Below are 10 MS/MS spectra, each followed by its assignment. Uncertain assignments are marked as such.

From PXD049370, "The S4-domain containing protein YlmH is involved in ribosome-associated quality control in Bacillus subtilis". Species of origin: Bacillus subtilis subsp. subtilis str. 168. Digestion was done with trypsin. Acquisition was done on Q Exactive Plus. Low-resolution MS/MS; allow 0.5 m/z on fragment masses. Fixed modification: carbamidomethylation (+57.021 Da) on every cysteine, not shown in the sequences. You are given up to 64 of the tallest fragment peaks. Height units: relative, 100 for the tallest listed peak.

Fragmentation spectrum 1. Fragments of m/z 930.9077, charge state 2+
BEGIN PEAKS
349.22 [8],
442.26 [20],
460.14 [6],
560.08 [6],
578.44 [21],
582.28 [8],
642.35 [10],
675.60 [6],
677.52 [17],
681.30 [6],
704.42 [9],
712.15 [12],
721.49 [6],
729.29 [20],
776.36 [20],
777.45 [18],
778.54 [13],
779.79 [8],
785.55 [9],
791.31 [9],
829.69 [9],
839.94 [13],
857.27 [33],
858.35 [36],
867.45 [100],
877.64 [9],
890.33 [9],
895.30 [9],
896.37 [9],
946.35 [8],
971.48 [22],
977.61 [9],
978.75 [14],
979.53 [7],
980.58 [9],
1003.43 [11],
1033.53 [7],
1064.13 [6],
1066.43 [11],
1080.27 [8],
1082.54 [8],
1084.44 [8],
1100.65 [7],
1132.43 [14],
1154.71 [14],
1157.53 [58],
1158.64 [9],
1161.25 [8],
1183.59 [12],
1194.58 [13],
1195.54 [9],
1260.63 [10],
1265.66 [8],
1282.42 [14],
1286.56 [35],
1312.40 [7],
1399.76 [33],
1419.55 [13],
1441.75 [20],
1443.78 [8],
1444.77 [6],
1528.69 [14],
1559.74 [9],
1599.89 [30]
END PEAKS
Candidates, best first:
#1 GQYILEGEIESAESANE + a sodium ion in place of a proton (+21.982 Da) (site open) [0.90]
Labelled peaks:
642.35 → y6
729.29 → y7
858.35 → y8
971.48 → y9
1100.65 → y10
1157.53 → y11
1286.56 → y12
1399.76 → y13
349.22 → b3
704.42 → b6
1003.43 → b9
1441.75 → b13
1528.69 → b14
1599.89 → b15
1082.54 → y10-H2O
1158.64 → y11 13C

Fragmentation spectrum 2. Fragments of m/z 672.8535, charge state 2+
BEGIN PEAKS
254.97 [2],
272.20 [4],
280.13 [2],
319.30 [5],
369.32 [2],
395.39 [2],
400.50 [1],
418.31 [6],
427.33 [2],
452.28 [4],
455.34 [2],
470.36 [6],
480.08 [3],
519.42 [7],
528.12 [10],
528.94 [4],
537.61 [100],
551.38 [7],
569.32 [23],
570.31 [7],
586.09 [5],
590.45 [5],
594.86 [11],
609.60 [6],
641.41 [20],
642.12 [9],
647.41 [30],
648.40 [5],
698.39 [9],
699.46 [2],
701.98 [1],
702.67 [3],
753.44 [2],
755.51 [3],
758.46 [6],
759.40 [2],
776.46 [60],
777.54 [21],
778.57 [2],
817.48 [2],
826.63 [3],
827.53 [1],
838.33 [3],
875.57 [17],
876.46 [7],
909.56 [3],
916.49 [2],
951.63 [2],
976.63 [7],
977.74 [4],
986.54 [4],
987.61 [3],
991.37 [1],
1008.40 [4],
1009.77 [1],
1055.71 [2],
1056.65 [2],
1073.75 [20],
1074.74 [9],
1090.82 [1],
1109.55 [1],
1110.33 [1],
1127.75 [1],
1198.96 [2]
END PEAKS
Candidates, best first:
#1 VGN[+0.9840]PTVEGATVTAK [0.98]
Modified residues: deamidation on N3 | Molecular formula: C57H97N15O22 | Precursor error: -0.6 ppm | Bonds covered: 10 of 13 | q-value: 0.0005 | Residues the ladder does not order: V1-G2, T12-K14
Labelled peaks:
319.30 → y3
418.31 → y4
519.42 → y5
590.45 → y6
647.41 → y7
776.46 → y8
875.57 → y9
976.63 → y10
1073.75 → y11
537.61 → y11²⁺
594.86 → y12²⁺
272.20 → b3
470.36 → b5
569.32 → b6
698.39 → b7
755.51 → b8
758.46 → y8-H2O
1055.71 → y11-H2O
452.28 → b5-H2O
551.38 → b6-H2O
909.56 → b10-H2O
570.31 → b6 13C
648.40 → y7 13C
699.46 → b7 13C
777.54 → y8 13C
876.46 → y9 13C
977.74 → y10 13C
1074.74 → y11 13C

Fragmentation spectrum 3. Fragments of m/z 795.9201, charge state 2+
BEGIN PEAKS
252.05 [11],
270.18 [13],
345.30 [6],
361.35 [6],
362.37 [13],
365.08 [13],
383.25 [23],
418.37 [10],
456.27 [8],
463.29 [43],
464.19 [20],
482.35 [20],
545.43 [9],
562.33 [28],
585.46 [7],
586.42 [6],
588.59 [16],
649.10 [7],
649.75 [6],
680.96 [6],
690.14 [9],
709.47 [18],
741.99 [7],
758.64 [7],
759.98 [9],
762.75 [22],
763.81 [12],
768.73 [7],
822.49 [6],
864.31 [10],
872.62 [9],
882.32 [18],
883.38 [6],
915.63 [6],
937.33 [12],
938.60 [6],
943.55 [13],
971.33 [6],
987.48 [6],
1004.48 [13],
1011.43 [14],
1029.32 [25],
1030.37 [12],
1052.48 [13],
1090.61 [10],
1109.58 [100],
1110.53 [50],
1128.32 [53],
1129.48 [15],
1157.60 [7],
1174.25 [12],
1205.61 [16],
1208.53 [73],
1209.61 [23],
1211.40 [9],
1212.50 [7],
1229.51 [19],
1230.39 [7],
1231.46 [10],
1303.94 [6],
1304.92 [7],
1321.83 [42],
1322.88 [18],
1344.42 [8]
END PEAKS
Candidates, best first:
#1 [+42.0106]-VQLVGDDLFVTNTK [0.85]
Modified residues: acetylation on the N-terminus | Molecular formula: C71H115N17O24 | Precursor error: -2.8 ppm | Bonds covered: 10 of 13 | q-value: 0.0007 | Residues the ladder does not order: V1-Q2, N12-K14
Labelled peaks:
362.37 → y3
463.29 → y4
562.33 → y5
709.47 → y6
822.49 → y7
937.33 → y8
1052.48 → y9
1109.58 → y10
1208.53 → y11
1321.83 → y12
270.18 → b2
383.25 → b3
482.35 → b4
882.32 → b8
1029.32 → b9
1128.32 → b10
1229.51 → b11
345.30 → y3-NH3
252.05 → b2-H2O
365.08 → b3-H2O
864.31 → b8-H2O
1011.43 → b9-H2O
883.38 → b8 13C
1030.37 → b9 13C
1110.53 → y10 13C
1129.48 → b10 13C
1209.61 → y11 13C
1230.39 → b11 13C
1322.88 → y12 13C

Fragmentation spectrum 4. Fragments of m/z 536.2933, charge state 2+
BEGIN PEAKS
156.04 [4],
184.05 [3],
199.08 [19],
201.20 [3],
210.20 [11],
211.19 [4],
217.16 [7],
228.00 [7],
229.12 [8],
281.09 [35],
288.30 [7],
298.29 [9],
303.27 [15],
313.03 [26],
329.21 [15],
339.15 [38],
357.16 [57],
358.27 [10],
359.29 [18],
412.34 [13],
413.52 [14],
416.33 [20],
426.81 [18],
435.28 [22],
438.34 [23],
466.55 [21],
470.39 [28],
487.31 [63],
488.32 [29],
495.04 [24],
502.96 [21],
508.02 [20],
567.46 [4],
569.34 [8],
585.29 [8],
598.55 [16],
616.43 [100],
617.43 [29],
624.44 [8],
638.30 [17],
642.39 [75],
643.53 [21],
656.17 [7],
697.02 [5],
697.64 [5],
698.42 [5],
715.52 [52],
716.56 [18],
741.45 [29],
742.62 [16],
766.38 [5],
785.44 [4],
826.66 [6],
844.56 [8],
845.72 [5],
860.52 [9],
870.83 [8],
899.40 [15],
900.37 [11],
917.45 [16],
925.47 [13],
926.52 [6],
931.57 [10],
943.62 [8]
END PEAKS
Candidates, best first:
#1 [+26.0157]-GGSEVEALRK [0.90]
Modified residues: an acetaldehyde adduct on the N-terminus | Precursor error: +0.0 ppm | Bonds covered: 9 of 9 | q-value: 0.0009 | Residues the ladder does not order: none
Labelled peaks:
303.27 → y2
416.33 → y3
487.31 → y4
616.43 → y5
715.52 → y6
844.56 → y7
931.57 → y8
466.55 → y8²⁺
495.04 → y9²⁺
228.00 → b3
357.16 → b4
585.29 → b6
656.17 → b7
925.47 → b9
210.20 → b3-H2O
339.15 → b4-H2O
638.30 → b7-H2O
329.21 → a4
741.45 → a8
617.43 → y5 13C
716.56 → y6 13C
845.72 → y7 13C
926.52 → b9 13C

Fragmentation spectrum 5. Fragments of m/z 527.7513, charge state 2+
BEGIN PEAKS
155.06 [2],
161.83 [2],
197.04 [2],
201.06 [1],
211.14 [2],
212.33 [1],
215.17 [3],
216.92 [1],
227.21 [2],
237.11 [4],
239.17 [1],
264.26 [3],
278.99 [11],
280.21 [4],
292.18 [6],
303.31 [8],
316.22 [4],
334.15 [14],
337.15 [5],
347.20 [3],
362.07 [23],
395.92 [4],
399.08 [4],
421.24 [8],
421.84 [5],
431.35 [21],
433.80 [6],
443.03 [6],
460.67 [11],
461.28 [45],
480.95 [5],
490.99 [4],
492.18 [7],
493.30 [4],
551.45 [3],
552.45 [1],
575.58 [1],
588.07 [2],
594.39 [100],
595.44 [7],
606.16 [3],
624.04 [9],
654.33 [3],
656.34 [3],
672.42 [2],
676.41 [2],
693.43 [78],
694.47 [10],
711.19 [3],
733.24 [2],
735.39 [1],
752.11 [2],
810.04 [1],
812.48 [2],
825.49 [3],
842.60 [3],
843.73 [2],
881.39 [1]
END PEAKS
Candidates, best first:
#1 [+42.0106]-DGFVYQQR [0.80]
Labelled peaks:
303.31 → y2
431.35 → y3
594.39 → y4
693.43 → y5
215.17 → b2
362.07 → b3
461.28 → b4
676.41 → y5-NH3
197.04 → b2-H2O
334.15 → a3
595.44 → y4 13C
694.47 → y5 13C

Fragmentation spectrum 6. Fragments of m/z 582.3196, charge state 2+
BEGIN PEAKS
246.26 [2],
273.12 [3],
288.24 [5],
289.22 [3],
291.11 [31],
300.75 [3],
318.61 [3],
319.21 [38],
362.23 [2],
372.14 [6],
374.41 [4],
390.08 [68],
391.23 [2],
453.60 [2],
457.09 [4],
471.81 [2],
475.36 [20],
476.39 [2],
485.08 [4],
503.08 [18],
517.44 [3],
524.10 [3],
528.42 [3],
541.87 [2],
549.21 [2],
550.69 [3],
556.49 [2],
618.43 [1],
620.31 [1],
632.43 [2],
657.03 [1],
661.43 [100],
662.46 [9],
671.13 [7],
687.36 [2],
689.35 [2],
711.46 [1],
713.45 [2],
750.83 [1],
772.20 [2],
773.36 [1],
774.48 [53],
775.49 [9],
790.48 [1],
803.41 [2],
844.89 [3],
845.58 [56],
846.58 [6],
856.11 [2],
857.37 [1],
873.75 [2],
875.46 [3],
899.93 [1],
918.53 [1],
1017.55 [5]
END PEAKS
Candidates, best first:
#1 [+26.0157]-EYAISVTQVK [0.80]
Labelled peaks:
246.26 → y2
374.41 → y3
475.36 → y4
661.43 → y6
774.48 → y7
845.58 → y8
319.21 → b2
390.08 → b3
689.35 → b6
790.48 → b7
918.53 → b8
1017.55 → b9
372.14 → b3-H2O
291.11 → a2
362.23 → a3
391.23 → b3 13C
476.39 → y4 13C
662.46 → y6 13C
775.49 → y7 13C
846.58 → y8 13C

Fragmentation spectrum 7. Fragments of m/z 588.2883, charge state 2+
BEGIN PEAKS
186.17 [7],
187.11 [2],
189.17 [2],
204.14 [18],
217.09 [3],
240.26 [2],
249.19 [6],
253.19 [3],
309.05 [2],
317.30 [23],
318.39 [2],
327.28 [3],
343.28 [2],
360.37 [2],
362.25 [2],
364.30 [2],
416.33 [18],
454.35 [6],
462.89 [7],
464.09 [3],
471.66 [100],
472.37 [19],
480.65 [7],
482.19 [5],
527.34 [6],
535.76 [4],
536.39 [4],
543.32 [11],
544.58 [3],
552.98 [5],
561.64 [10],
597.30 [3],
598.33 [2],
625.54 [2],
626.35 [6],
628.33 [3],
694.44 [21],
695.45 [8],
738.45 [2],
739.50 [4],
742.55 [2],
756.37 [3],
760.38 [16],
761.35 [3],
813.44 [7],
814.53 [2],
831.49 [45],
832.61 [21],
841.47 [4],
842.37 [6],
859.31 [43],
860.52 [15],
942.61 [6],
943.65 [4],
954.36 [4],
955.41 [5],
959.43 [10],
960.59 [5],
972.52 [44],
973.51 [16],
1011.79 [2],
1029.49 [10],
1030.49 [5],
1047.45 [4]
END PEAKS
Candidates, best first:
#1 SQ[+0.9840]QHDYVIGK [0.75]
#2 SQQ[+0.9840]HDYVIGK [0.25]
Labelled peaks for the leading candidate:
204.14 → y2
317.30 → y3
416.33 → y4
694.44 → y6
831.49 → y7
959.43 → y8
217.09 → b2
482.19 → b4
597.30 → b5
760.38 → b6
859.31 → b7
972.52 → b8
1029.49 → b9
186.17 → y2-H2O
813.44 → y7-H2O
942.61 → y8-NH3
327.28 → b3-H2O
841.47 → b7-H2O
842.37 → b7-NH3
955.41 → b8-NH3
189.17 → a2
695.45 → y6 13C
761.35 → b6 13C
832.61 → y7 13C
943.65 → y8-NH3 13C
960.59 → y8 13C
973.51 → b8 13C
1030.49 → b9 13C

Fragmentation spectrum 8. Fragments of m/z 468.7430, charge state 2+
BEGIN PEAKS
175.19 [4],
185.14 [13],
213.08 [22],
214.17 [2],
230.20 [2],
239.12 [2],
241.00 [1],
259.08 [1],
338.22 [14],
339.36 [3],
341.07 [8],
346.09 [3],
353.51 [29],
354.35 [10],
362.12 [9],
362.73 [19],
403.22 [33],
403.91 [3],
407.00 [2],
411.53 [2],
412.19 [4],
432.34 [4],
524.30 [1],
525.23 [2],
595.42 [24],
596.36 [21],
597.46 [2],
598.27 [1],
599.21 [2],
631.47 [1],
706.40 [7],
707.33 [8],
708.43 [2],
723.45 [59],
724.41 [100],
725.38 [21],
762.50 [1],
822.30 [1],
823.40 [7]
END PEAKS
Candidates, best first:
#1 IVQEQ[+0.9840]YR [0.90]
Modified residues: deamidation on Q5 | Molecular formula: C41H65N11O14 | Precursor error: +0.2 ppm | Bonds covered: 5 of 6 | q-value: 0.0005 | Residues the ladder does not order: E4-Q5
Labelled peaks:
175.19 → y1
338.22 → y2
724.41 → y5
362.73 → y5²⁺
823.40 → y6
412.19 → y6²⁺
213.08 → b2
341.07 → b3
599.21 → b5
706.40 → y5-H2O
707.33 → y5-NH3
403.22 → y6-H2O²⁺
185.14 → a2
708.43 → y5-NH3 13C
725.38 → y5 13C

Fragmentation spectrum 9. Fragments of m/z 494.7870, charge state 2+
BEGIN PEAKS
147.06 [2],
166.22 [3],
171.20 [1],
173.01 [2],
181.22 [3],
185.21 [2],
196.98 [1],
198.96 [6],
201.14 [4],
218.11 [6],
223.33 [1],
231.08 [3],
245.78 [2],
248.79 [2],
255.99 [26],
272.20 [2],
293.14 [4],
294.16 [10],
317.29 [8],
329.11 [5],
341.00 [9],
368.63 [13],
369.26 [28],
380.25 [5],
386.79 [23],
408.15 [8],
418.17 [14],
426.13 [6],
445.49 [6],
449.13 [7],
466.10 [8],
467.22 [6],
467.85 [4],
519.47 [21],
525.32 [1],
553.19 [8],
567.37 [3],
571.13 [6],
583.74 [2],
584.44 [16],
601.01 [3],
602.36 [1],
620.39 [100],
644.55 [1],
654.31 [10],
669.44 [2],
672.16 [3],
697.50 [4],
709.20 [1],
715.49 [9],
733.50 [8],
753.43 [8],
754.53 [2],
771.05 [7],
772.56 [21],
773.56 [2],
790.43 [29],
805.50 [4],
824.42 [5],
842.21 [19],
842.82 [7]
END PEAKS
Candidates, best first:
#1 [+27.9949]-AVGLTTTVAK [0.85]
Modified residues: formylation on the N-terminus | Molecular formula: C43H77N11O15 | Precursor error: -0.6 ppm | Bonds covered: 9 of 9 | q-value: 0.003 | Residues the ladder does not order: none
Labelled peaks:
147.06 → y1
218.11 → y2
317.29 → y3
418.17 → y4
519.47 → y5
620.39 → y6
733.50 → y7
790.43 → y8
445.49 → y9²⁺
198.96 → b2
255.99 → b3
369.26 → b4
201.14 → y2-NH3
715.49 → y7-H2O
772.56 → y8-H2O
181.22 → b2-H2O
553.19 → b6-H2O
654.31 → b7-H2O
753.43 → b8-H2O
824.42 → b9-H2O
754.53 → b8-H2O 13C

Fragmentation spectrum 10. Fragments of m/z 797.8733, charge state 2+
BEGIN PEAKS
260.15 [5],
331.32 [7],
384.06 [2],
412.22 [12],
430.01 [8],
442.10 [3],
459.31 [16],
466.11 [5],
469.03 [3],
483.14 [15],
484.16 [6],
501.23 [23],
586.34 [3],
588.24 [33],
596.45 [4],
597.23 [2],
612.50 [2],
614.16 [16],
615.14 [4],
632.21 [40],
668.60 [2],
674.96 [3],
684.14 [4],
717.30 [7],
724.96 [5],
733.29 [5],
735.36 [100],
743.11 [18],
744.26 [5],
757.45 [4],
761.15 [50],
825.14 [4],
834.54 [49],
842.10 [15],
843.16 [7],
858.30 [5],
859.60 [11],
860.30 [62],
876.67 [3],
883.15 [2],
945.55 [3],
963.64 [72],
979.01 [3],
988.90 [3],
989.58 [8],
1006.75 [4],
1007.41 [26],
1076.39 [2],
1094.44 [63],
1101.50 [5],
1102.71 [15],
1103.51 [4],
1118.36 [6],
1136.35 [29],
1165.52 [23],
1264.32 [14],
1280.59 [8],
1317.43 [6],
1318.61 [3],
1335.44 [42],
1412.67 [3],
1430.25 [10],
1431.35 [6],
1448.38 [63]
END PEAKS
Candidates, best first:
#1 [+42.0106]-TGNDAMEVFEQALK [0.80]
Labelled peaks:
260.15 → y2
331.32 → y3
459.31 → y4
588.24 → y5
735.36 → y6
834.54 → y7
963.64 → y8
1094.44 → y9
1165.52 → y10
1280.59 → y11
430.01 → b4
501.23 → b5
632.21 → b6
761.15 → b7
860.30 → b8
1007.41 → b9
1136.35 → b10
1264.32 → b11
1335.44 → b12
1448.38 → b13
945.55 → y8-H2O
1076.39 → y9-H2O
412.22 → b4-H2O
483.14 → b5-H2O
614.16 → b6-H2O
743.11 → b7-H2O
842.10 → b8-H2O
1118.36 → b10-H2O
1317.43 → b12-H2O
733.29 → a7